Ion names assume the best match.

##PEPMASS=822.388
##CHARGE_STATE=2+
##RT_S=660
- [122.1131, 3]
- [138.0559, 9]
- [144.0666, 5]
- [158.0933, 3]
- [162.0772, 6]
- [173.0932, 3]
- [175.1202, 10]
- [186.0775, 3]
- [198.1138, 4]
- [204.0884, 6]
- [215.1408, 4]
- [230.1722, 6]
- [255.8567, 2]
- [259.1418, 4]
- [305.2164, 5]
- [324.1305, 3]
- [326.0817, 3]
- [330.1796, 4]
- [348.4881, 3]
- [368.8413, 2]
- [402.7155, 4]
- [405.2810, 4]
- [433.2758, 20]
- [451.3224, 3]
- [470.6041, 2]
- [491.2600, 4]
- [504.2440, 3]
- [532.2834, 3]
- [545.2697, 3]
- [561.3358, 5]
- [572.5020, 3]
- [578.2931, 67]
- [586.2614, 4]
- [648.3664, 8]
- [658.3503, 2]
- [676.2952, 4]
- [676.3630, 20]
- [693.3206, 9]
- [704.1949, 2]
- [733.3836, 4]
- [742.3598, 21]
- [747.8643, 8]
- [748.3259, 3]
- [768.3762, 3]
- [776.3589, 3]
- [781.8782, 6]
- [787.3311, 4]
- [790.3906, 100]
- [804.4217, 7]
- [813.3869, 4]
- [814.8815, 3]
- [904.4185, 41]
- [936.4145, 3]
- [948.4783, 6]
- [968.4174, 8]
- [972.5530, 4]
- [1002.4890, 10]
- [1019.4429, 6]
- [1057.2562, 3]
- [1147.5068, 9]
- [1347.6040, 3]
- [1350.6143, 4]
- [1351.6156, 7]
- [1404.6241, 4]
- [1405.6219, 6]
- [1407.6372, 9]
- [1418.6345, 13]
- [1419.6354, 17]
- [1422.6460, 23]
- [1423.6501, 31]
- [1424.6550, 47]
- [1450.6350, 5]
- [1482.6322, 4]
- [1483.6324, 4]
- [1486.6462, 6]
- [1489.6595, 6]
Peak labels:
y1 +R 175.1202
y4 +SQT 491.2600
y5 +S 578.2931
y6 +D 693.3206
y9 +GAM(ox) 968.4174
b1 +(tmtpro)-Q 433.2758
b2 +Q 561.3358
b3 +D 676.3630
b4 +G 733.3836
b5 +A 804.4217
y1-17 158.0933
y2-17 259.1418
y6-17 676.2952
y7-64 776.3589
y9-64 904.4185
y10-64 1019.4429
y11-64 1147.5068
b3-18 658.3503
b7-64 1002.4890
a1 405.2810
a3 648.3664
prec-64(2+) 790.3906
prec-18(2+) 813.3869
whole tag 305.2164
Possible sequences:
* (tmtpro)-QQDGAM(ox)DSSQTR - very high, 99%
Modified residues: a TMTpro tag on the N-terminus and oxidation on M6 | Bond coverage: 9 of 11 | Protein's organism: Mus musculus | Measured neutral mass: 1642.761 Da

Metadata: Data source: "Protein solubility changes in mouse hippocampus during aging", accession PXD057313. The sample was obtained from Mus musculus. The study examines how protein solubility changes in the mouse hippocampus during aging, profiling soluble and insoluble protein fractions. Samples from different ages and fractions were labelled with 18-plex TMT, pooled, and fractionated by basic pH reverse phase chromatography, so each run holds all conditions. The sample: run type: fraction series; material: hippocampus; fraction: 10. Protein cleavage by trypsin. Measured on Orbitrap Exploris 480 (HCD).